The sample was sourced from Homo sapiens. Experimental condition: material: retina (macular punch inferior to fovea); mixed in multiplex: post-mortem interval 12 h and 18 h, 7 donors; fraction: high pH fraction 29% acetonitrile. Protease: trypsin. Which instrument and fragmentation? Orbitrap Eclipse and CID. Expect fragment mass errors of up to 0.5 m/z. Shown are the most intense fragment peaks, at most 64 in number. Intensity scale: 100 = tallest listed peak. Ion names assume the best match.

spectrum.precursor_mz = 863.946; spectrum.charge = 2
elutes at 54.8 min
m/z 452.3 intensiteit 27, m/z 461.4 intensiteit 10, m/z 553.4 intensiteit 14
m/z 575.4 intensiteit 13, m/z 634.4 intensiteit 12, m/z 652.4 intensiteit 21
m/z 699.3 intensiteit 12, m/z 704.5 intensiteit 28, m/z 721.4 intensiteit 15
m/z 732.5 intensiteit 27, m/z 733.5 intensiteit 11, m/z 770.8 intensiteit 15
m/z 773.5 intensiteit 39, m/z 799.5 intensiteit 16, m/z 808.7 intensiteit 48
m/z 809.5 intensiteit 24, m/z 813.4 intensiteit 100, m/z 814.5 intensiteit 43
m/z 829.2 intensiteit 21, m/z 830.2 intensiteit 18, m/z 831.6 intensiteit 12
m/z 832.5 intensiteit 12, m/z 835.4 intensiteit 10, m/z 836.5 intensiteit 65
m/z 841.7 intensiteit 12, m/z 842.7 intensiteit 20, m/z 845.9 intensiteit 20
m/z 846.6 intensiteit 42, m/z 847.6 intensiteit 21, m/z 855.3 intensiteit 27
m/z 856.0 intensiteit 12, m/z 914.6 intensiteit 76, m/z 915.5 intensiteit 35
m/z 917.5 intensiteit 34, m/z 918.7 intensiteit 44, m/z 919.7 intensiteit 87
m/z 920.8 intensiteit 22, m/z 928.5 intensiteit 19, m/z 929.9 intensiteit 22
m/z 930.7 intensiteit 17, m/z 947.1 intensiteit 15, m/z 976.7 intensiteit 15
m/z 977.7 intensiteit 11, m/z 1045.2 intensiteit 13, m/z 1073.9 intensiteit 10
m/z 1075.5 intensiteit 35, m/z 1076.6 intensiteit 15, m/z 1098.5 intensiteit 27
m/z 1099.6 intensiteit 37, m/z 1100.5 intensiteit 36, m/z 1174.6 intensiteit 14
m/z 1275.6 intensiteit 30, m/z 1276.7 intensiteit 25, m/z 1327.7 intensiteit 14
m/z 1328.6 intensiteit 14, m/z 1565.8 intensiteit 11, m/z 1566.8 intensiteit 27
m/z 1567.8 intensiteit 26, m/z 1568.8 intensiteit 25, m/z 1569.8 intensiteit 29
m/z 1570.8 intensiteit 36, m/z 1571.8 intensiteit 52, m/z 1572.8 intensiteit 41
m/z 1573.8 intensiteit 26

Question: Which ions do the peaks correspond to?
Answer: 699.3 y6; 813.4 y7; 928.5 y8; 1075.5 y9; 1174.6 y10; 1275.6 y11; 452.3 b1; 553.4 b2; 652.4 b3; 799.5 b4; 914.6 b5; 1327.7 b9; 634.4 b3-H2O; 814.5 y7 M+1; 915.5 b5 M+1; 1076.6 y9 M+1; 1276.7 y11 M+1; 1328.6 b9 M+1

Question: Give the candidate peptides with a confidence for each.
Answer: (tmtpro)-FTVFDNGQNPQR, probability 0.99

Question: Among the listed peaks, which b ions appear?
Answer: b1, b2, b3, b4, b5 and b9.

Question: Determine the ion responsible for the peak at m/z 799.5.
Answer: Assignment for m/z 799.5: b4, i.e. the first 4 residues (FTVF), charge 1+.

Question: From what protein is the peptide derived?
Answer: Tubby-related protein 1 (TULP1, O00294), residues 379 to 390.

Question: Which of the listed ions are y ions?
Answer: y6, y7, y8, y9, y10 and y11.